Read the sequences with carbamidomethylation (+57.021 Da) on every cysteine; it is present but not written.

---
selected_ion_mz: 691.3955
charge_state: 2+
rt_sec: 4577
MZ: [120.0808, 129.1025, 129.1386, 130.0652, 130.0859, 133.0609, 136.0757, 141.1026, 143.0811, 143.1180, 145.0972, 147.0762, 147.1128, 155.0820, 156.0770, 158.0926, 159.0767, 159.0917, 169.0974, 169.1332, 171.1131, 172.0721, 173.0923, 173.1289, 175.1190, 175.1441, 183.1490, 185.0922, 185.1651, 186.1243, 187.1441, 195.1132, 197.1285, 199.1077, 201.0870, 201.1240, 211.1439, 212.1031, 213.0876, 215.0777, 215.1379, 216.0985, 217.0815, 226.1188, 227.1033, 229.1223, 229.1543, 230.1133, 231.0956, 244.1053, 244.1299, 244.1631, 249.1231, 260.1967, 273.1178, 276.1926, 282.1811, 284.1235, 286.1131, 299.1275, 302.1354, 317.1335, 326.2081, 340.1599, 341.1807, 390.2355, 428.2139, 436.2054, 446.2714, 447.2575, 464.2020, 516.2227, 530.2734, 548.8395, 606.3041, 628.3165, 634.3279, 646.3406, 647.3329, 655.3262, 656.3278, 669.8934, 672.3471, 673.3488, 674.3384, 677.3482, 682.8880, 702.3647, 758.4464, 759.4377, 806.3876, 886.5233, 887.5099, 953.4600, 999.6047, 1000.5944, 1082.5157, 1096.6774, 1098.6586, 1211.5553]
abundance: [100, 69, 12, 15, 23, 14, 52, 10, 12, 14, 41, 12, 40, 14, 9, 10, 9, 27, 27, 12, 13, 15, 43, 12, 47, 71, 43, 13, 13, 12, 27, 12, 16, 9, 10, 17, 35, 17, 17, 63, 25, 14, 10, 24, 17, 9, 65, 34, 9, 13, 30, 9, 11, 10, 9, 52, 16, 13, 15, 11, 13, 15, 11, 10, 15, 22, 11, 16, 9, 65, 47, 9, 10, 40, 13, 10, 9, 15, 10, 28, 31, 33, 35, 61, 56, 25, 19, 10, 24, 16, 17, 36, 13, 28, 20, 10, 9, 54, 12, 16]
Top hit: [Carbamyl]-GGGAPLKEIEVLR
How sure: 30%
Measured neutral mass: 1380.776 Da
Annotated peaks: b3 at 215.0777, y9 at 1096.6774, y1 at 175.1190, y9 2+ at 548.8395, y7 at 886.5233, y6 at 758.4464, y8 at 999.6047, prec-NH3 2+ at 682.8880, b4 at 286.1131, y1-NH3 at 158.0926

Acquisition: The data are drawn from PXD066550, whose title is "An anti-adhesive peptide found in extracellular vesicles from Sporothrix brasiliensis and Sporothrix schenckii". The sample material stems from Sporothrix sp. Digested with trypsin. MS instrument: Orbitrap Exploris 480 | fragmentation: HCD.